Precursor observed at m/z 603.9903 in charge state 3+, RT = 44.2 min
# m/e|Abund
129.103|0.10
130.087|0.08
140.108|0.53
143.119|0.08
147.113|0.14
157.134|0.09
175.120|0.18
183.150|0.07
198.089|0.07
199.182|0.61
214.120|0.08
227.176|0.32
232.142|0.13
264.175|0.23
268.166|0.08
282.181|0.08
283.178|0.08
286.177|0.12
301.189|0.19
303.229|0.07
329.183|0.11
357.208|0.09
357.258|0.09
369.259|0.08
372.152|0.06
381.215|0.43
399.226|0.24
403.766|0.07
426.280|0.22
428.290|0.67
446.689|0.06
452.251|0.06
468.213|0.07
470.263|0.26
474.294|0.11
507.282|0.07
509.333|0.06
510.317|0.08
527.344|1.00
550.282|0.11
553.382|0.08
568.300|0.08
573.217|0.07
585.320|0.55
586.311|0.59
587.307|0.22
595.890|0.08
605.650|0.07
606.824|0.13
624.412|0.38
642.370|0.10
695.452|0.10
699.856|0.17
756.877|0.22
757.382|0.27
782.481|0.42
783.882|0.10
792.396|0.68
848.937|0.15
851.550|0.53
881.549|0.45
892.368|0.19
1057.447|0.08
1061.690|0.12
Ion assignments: 175.12 y1, 199.18 a2, 227.18 b2, 264.18 y4 2+, 372.15 internal ANGE, 399.23 internal GEIV, 452.25 b5-NH3, 470.26 internal EIVQ, 509.33 y4-H2O, 510.32 y4-NH3, 527.34 y4, 550.28 y9 2+, 606.82 y10 2+, 642.37 y5, 699.86 y12 2+, 756.88 y13 2+, 757.38 y13 2+ M+1, 783.88 y14-NH3 2+, 792.40 y14 2+, 848.94 y15 2+
Likeliest peptide: ILANGEIVQDDDPRVR, 0.90
Modifications: none; Chemical formula: C76H128N24O27; Theoretical neutral mass: 1808.9381 Da; Share of listed intensity explained: 38%; Cleavages seen: 9 of 15; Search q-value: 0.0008; Taxon: Homo sapiens; Measured neutral mass: 1808.949 Da

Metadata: The sample was prepared from Homo sapiens. Experimental condition: strain: U2OS; material: cells (histone gel bands from total extract). Peptides were generated by digestion with trypsin. Fragment spectra were generated by HCD and measured on Q Exactive HF.